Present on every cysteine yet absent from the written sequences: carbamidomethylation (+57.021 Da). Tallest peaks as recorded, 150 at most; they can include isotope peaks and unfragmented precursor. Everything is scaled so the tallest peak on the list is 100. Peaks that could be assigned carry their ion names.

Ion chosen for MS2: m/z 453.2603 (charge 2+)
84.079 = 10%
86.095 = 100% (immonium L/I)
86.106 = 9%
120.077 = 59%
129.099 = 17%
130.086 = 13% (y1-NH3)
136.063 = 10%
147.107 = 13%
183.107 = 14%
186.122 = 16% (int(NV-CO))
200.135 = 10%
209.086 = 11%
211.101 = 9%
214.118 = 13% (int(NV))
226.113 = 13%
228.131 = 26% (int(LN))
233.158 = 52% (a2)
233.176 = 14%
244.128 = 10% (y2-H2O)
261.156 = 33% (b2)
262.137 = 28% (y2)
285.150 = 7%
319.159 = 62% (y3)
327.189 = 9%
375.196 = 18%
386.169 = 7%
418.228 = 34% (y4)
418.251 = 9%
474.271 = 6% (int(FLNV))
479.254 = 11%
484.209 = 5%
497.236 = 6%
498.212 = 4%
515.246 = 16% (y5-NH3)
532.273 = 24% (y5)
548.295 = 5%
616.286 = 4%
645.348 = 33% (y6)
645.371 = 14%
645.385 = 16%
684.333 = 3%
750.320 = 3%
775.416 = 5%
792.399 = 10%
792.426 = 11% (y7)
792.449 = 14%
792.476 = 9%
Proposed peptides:
- IFLNVGDK [very strong, 99%]
Monoisotopic mass: 904.5018 Da | Precursor error: +4.7 ppm | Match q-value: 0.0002 | Measured neutral mass: 904.506 Da | Order taken from the database: D7-K8

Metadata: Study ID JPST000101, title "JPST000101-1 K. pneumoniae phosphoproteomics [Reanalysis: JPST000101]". This one is from Klebsiella pneumoniae. Sample conditions: extract: phosphopeptide enrichment. The sample was digested using trypsin. Mass spectrometer: TripleTOF 5600.